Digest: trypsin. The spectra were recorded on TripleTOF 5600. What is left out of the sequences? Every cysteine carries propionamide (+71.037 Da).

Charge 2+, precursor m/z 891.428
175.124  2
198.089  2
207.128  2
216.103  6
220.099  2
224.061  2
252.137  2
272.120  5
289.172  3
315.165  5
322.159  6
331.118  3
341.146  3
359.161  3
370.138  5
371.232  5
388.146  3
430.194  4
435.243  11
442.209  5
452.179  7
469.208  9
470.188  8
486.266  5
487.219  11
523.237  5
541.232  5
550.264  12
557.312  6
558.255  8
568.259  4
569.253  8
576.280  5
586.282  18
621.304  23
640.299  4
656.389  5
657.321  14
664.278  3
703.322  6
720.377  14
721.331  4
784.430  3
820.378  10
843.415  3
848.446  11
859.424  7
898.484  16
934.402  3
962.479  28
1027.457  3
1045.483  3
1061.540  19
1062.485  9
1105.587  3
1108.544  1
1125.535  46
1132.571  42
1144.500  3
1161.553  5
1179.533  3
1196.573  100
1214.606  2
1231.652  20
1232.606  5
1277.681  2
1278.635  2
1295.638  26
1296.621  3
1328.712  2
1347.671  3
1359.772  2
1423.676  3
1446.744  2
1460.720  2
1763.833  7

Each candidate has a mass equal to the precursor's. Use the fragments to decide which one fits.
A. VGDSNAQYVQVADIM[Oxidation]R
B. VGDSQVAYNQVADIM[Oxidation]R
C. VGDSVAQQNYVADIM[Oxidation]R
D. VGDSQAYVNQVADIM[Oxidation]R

B = VGDSQVAYNQVADIM[Oxidation]R.

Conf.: confident
Fragment ions: 272.12 (b3+) | 315.17 (SQV internal) | 322.16 (y2+) | 341.15 (b4-H2O+) | 359.16 (b4+) | 388.15 (GDSQ internal) | 430.19 (DSQV internal) | 435.24 (y3+) | 469.21 (b5-H2O+) | 470.19 (b5-NH3+) | 486.27 (y4-CH4SO+) | 487.22 (b5+) | 550.26 (y4+) | 569.25 (b6-NH3+) | 586.28 (b6+) | 621.30 (y5+) | 640.30 (b7-NH3+) | 657.32 (b7+) | 720.38 (y6+) | 784.43 (y7-CH4SO+) | 820.38 (b8+) | 848.45 (y7+) | 859.42 (prec-CH4SO++) | 962.48 (y8+) | 1061.54 (y9-CH4SO+) | 1062.49 (b10+) | 1125.54 (y9+) | 1132.57 (y10-CH4SO+) | 1161.55 (b11+) | 1179.53 (y10-NH3+) | 1196.57 (y10+) | 1231.65 (y11-CH4SO+) | 1232.61 (b12+) | 1278.64 (y11-NH3+) | 1295.64 (y11+) | 1423.68 (y12+) | 1446.74 (y13-CH4SO+) | 1460.72 (b14+)